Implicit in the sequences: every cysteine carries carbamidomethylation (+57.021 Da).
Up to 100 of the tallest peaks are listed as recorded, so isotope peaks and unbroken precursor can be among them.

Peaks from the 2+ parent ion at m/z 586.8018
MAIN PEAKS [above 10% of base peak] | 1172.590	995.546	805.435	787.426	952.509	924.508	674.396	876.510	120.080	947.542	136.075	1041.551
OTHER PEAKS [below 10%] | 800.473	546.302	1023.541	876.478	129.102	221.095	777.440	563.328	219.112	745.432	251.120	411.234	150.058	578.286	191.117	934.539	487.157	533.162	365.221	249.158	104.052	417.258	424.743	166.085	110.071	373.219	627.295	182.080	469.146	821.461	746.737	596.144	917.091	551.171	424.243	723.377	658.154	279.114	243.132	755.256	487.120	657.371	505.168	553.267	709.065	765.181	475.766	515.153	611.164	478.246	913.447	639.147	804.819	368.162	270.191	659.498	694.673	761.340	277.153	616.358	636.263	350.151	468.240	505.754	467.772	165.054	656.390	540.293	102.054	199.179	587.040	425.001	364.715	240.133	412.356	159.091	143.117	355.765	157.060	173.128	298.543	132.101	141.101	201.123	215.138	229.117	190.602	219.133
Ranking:
#1 RIFEKMFAM (99%)
Formula: C54H85N13O12S2; Precursor mass error: +0.7 ppm; Bonds covered: 7 of 8; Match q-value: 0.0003; Order not shown by the fragments: R1-I2
Annotation: 1172.590 (p), 995.546 (a8), 805.435 (b6), 787.426 (b6-H2O), 952.509 (b7), 924.508 (a7), 674.396 (b5), 120.080 (imm F), 546.302 (b4), 1023.541 (b8), 221.095 (y2), 777.440 (a6), 150.058 (y1), 578.286 (p-NH3^2), 104.052 (imm M), 417.258 (b3), 627.295 (y5), 657.371 (b5-NH3), 478.246 (internal KMFA), 368.162 (y3), 270.191 (b2), 350.151 (y3-H2O), 468.240 (b7-NH3^2), 656.390 (b5-H2O), 102.054 (imm E)

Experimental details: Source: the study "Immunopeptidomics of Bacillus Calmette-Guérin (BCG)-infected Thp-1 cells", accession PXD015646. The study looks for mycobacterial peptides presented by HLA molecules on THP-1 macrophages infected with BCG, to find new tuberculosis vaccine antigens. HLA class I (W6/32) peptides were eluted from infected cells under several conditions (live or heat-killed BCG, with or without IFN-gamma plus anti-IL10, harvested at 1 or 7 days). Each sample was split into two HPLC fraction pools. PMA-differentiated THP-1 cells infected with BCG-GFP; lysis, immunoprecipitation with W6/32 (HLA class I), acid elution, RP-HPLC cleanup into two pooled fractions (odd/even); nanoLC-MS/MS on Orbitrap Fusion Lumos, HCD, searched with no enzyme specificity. Sample details: organism: Homo sapiens infected with Mycobacterium bovis BCG; strain: THP-1; material: macrophage-like cells (PMA-differentiated); treatment: infection with BCG-GFP; extract: HLA class I-bound peptides (W6/32 immunoprecipitation); fraction: pooled odd HPLC fractions. Measurement was carried out with no protease digestion. Data acquired on Orbitrap Fusion Lumos.